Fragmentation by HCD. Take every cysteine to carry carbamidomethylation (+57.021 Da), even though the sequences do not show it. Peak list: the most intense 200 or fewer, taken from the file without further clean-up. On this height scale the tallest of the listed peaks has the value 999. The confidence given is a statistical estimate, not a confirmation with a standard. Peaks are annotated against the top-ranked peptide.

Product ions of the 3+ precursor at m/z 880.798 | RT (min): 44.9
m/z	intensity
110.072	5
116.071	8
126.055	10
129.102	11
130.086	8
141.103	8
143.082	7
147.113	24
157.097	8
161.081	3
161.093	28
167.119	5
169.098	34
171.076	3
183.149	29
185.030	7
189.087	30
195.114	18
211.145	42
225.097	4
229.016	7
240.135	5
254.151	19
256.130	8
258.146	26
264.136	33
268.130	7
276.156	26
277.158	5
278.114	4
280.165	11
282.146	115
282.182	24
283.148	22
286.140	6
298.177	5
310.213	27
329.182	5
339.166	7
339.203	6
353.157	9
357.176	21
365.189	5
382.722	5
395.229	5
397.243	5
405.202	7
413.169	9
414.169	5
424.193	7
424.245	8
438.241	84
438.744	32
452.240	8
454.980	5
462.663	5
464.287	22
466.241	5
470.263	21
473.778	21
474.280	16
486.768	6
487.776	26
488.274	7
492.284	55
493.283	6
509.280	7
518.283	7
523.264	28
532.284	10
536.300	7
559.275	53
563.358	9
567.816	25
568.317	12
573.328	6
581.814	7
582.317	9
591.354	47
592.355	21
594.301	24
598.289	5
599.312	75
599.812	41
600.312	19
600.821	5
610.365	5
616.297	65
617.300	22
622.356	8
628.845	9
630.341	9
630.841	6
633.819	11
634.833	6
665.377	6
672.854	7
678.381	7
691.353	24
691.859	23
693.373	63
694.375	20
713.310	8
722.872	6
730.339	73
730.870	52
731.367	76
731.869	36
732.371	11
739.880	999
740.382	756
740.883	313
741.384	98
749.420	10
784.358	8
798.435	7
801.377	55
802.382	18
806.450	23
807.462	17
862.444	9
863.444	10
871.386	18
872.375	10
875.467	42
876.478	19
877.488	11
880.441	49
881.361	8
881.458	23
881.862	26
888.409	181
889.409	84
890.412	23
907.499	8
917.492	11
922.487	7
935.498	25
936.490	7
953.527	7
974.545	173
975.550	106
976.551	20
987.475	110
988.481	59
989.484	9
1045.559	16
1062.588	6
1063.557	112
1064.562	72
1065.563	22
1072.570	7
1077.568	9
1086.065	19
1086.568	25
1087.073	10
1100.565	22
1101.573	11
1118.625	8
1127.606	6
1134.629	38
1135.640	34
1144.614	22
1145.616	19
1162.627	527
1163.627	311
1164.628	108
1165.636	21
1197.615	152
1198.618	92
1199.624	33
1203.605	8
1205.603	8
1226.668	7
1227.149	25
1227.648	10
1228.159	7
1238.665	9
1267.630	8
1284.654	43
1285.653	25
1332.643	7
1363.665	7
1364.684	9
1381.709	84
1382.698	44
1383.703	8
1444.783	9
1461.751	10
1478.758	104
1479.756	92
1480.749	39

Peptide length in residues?
Its length is 27 residues.

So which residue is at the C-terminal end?
K (lysine).

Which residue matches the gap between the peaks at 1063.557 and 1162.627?
Taking the difference yields 99.070, in agreement with valine (V), residue mass 99.068.

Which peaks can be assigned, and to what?
147.11 = y1 | 276.16 = y2 | 405.20 = y3 | 559.28 = y5 | 616.30 = y6 | 730.34 = y7 | 801.38 = y8 | 888.41 = y9 | 987.48 = y10 | 1100.57 = y11 | 1197.62 = y12 | 599.31 = y12++ | 1284.65 = y13 | 1381.71 = y14 | 691.35 = y14++ | 1478.76 = y15 | 739.88 = y15++ | 1086.07 = y22++ | 189.09 = b2 | 286.14 = b3 | 357.18 = b4 | 470.26 = b5 | 798.44 = b9 | 935.50 = b10 | 1063.56 = b11 | 532.28 = b11++ | 1162.63 = b12 | 581.81 = b12++ | 630.34 = b13++ | 129.10 = y1-H2O | 130.09 = y1-NH3 | 598.29 = y6-H2O | 713.31 = y7-NH3 | 784.36 = y8-NH3 | 871.39 = y9-NH3 | 1267.63 = y13-NH3 | 633.82 = y13-H2O++ | 1364.68 = y14-NH3 | 730.87 = y15-H2O++ | 731.37 = y15-NH3++ | 171.08 = b2-H2O | 268.13 = b3-H2O | 339.17 = b4-H2O | 622.36 = b7-H2O | 917.49 = b10-H2O | 1144.61 = b12-H2O | 161.09 = a2 | 258.15 = a3 | 329.18 = a4 | 907.50 = a10 | 1134.63 = a12 | 141.10 = internal-PA-CO | 167.12 = internal-PP-CO | 169.10 = internal-PA | 183.15 = internal-PL-CO | 195.11 = internal-PP | 211.15 = internal-PL | 256.13 = internal-SPA | 264.14 = internal-PPS-H2O | 280.17 = internal-SPL-H2O | 282.15 = internal-PPS | 282.18 = internal-PAL | 298.18 = internal-SPL | 310.21 = internal-PLV | 339.20 = internal-PALG | 353.16 = internal-SHQ | 395.23 = internal-PSPL | 413.17 = internal-PGEE | 424.19 = internal-ASHQ | 492.28 = internal-PPSPL | 591.35 = internal-PPSPLV | 110.07 = imm(H) | 277.16 = y2 iso1 | 283.15 = internal-PPS iso1 | 493.28 = internal-PPSPL iso1 | 582.32 = b12++ iso1 | 592.36 = internal-PPSPLV iso1 | 599.81 = y12++ iso1 | 600.31 = y12++ iso2 | 617.30 = y6 iso1 | 630.84 = b13++ iso1 | 691.86 = y14++ iso1 | 731.87 = y15-NH3++ iso1 | 732.37 = y15-NH3++ iso2 | 740.38 = y15++ iso1 | 740.88 = y15++ iso2 | 741.38 = y15++ iso3 | 802.38 = y8 iso1 | 889.41 = y9 iso1 | 890.41 = y9 iso2 | 988.48 = y10 iso1 | 989.48 = y10 iso2 | 1064.56 = b11 iso1 | 1065.56 = b11 iso2 | 1086.57 = y22++ iso1 | 1087.07 = y22++ iso2 | 1101.57 = y11 iso1 | 1135.64 = a12 iso1 | 1145.62 = b12-H2O iso1 | 1163.63 = b12 iso1 | 1164.63 = b12 iso2 | 1165.64 = b12 iso3 | 1198.62 = y12 iso1 | 1199.62 = y12 iso2 | 1285.65 = y13 iso1 | 1479.76 = y15 iso1 | 1480.75 = y15 iso2

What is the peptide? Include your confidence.
TSPALGLASHQVPPSPLVSANGPGEEK
P(correct): 0.99
Alternatives: none

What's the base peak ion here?
The ion y15++ accounts for m/z 739.880: the last 15 residues (PPSPLVSANGPGEEK), charge 2+.

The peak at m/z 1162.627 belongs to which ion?
m/z 1162.627 is assigned as b12, that is, the first 12 residues (TSPALGLASHQV), charge 1+.

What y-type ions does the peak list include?
y1, y2, y3, y5, y6, y7, y8, y9, y10, y11, y12, y13, y14, y15 and y22.